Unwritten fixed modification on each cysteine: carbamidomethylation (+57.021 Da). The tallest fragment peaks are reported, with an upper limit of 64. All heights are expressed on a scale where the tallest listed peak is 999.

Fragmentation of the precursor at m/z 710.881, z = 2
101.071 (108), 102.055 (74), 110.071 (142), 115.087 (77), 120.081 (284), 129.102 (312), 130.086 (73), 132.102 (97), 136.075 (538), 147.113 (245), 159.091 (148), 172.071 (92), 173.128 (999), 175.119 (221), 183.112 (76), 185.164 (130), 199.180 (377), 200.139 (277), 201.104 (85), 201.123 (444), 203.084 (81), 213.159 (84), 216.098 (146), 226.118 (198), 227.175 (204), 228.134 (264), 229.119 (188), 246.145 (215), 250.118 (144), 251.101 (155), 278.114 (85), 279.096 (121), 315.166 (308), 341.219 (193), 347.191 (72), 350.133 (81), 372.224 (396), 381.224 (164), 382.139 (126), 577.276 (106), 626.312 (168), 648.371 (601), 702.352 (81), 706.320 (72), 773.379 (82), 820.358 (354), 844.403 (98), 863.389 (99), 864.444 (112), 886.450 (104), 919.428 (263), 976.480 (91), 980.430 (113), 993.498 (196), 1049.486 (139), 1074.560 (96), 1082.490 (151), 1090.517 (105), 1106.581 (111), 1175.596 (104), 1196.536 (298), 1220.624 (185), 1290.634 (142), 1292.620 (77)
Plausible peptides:
#1 SLNIERPTYTNL, probable, 90%
Modifications: none; Chemical formula: C62H101N17O21; Bonds covered: 7 of 11; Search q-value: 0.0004; Observed mass: 1419.747 Da; Termini: one end was not made by the enzyme; Residues the ladder does not order: S1-L2, R6-Y9
Labelled peaks: 102.055: Imm-E; 132.102: y1+; 136.075: Imm-Y; 173.128: a2+; 183.112: b2-H2O+; 201.123: b2+; 228.134: y2-H2O+; 229.119: y2-NH3+; 246.145: y2+; 315.166: b3+; 341.219: internal-LNI; 347.191: y3+; 702.352: prec-NH3++; 864.444: y7+; 976.480: y8-NH3+; 993.498: y8+; 1074.560: b9+; 1106.581: y9+; 1175.596: b10+; 1220.624: y10+

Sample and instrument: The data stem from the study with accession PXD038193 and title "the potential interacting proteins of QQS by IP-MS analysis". Sampled organism(s): Arabidopsis thaliana. Sample conditions: material: anthers; time: flower stage 12-15; genotype: QQS overexpression (35S:QQS-GFP); extract: anti-GFP immunoprecipitation. The digestion used trypsin. Instrument = LTQ; fragmentation = HCD.